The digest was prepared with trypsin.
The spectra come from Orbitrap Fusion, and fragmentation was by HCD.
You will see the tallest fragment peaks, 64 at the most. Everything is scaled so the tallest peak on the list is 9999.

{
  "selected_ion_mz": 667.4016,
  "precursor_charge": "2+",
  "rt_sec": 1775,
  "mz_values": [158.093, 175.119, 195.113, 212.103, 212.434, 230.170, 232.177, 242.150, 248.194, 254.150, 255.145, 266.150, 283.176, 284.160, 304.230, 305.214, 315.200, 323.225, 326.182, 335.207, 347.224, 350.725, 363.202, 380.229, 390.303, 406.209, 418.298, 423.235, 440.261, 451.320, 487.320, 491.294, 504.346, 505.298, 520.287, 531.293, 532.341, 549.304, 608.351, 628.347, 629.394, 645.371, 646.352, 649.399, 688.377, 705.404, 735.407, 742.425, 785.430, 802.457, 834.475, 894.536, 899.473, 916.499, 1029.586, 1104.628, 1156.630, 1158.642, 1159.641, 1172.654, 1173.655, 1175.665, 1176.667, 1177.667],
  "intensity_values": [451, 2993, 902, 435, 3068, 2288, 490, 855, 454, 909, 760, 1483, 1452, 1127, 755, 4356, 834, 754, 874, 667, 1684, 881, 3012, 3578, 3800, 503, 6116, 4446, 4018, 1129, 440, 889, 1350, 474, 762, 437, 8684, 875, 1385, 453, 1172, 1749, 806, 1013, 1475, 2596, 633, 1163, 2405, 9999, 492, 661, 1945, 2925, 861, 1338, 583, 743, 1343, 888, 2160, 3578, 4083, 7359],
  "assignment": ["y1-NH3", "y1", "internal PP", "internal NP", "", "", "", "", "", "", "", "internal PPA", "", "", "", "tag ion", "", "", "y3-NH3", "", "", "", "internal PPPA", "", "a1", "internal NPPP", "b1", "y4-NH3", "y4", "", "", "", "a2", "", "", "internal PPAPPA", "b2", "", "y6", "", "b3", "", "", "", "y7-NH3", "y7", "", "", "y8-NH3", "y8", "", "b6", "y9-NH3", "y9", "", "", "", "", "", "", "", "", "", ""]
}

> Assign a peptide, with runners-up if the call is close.
[TMTpro]-LNPPPAPPAR, confident

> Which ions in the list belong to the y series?
y1, y4, y6, y7, y8 and y9.